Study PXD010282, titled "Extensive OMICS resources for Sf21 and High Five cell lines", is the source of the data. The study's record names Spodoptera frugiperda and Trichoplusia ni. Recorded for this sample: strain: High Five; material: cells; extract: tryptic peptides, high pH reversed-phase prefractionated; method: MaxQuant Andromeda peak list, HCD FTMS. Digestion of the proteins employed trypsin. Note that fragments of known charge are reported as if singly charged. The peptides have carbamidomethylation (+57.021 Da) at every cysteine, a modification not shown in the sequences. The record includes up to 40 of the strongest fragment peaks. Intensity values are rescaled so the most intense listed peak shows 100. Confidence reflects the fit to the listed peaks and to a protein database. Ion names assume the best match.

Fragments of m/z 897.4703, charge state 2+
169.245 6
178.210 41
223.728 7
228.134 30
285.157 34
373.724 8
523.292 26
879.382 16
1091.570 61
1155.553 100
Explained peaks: 1155.553 y10, 228.134 b2 +NL, 285.157 b3 +G, 523.292 b6-NH3
Top candidate: NLGLAAVPLHGQM(+15.99)SQNK (0.60)